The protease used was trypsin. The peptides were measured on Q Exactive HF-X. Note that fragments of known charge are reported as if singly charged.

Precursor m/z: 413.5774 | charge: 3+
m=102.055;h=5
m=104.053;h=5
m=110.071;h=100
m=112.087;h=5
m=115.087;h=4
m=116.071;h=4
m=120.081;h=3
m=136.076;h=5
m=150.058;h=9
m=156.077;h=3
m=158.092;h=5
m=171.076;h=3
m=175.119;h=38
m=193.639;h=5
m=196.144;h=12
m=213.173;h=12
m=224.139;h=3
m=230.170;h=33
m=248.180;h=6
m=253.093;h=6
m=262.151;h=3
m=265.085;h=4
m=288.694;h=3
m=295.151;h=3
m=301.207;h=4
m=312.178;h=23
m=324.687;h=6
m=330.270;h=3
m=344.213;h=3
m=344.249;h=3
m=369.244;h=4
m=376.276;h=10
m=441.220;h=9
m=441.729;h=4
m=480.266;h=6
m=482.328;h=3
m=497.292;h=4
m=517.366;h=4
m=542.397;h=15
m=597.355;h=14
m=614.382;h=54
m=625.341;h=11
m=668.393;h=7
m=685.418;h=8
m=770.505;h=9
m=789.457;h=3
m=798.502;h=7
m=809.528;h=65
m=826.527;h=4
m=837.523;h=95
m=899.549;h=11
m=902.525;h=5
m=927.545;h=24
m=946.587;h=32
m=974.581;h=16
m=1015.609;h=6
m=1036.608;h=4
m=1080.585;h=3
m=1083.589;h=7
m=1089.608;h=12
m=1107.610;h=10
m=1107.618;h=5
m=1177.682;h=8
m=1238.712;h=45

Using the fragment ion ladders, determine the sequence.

The neutral mass of the precursor (m/z 413.5774, 3+) is 1237.710 Da.

The y series is read from the C-terminus and starts from water plus a proton (19.018):
y1 175.119: +156.101 = R
y2 312.178: +137.059 = H
y3 441.220: +129.042 = E
y5 625.341: +184.121 = a gap that fits A + L/I (order open)
MH+ exceeds the last y ion by 613.38, corresponding to an unread stretch

b ions in order from the N-terminus, measured from a proton (1.007):
b 614.382: +613.375 = an unread stretch
b 685.418: +71.036 = A
b 798.502: +113.084 = L/I
b 927.545: +129.043 = E
Between the last b ion and the whole peptide (MH+ - H2O): 293.16 = a gap that fits H + R (order open)

Putting the steps together: {613.375}ALEHR. This is not a full sequence. Any L could be I.

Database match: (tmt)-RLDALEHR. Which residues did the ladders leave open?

613.375: (tmt)-RLD, 613.375 by calculation
Total: 1237.709 Da calculated, 1237.710 Da from the precursor.

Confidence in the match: 0.99
Assignments: 175.119 = y1, 312.178 = y2, 441.220 = y3, 625.341 = y5, 193.639 = b1(2+), 614.382 = b3, 685.418 = b4, 798.502 = b5, 927.545 = b6, 158.092 = y1-NH3, 295.151 = y2-NH3, 482.328 = b2-NH3, 597.355 = b3-NH3, 668.393 = b4-NH3, 770.505 = a5, 899.549 = a6, 1238.712 = precursor, 102.055 = imm. E, 110.071 = imm. H, 112.087 = imm. R-NH3, 230.170 = cleaved tag